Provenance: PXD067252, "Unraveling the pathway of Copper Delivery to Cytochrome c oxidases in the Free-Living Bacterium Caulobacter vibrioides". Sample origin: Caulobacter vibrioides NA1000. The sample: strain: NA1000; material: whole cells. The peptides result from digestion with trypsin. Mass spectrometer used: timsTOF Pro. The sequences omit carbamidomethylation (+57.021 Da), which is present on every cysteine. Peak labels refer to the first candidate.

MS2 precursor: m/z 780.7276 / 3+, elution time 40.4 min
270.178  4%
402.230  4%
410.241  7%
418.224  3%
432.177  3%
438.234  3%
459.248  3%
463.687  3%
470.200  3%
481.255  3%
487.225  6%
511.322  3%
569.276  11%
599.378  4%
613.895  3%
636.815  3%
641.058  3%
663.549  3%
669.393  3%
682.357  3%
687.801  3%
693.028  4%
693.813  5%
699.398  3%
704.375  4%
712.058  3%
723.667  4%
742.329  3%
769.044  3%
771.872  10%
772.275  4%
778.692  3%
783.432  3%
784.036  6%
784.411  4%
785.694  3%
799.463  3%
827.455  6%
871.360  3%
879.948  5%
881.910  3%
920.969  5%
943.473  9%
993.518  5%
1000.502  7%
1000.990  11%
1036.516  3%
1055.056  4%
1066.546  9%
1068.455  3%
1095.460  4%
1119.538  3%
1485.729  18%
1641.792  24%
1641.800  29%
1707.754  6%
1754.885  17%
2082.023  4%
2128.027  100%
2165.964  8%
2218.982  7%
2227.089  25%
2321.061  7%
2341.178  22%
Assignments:
418.224 y3
693.813 y11++
1485.729 y12
771.872 y13++
1641.800 y14
1754.885 y15
943.473 y16++
1000.502 y17++
2128.027 y19
2227.089 y20
270.178 b3
699.398 b7
438.234 b5-NH3
569.276 b6-NH3
682.357 b7-NH3
Candidates, best first: {"LVGANMIVGVDINPDREEWGR": "99%"}
Mods: none; Molecular formula: C101H162N30O32S; Theoretical neutral mass: 2339.1692 Da; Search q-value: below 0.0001; From protein: S-(hydroxymethyl)glutathione dehydrogenase (CCNA_02601, A0A0H3CCJ0); Residues whose order the peaks leave open: D11-E18, W19-R21